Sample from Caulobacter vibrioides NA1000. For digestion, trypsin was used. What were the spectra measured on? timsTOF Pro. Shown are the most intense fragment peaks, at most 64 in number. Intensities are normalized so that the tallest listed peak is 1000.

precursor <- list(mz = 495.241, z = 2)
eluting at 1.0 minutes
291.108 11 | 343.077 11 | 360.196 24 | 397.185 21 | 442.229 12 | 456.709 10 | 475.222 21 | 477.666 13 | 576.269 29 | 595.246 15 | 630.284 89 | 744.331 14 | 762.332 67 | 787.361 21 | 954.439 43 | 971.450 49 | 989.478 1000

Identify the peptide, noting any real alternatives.
ARGETDNAR
Confidence: confident

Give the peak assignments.
y3 (360.196), b4-17 (397.185), y4 (475.222), y5 (576.269), b6 (630.284), y7 (762.332)

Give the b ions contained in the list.
b6.

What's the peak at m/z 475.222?
m/z 475.222 is due to y4, that is, the last 4 residues (DNAR), charge 1+.

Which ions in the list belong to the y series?
y3, y4, y5 and y7.

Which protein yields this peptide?
TetR-family transcriptional regulator (CCNA_02287, A0A0H3CA16), residues 81 to 89.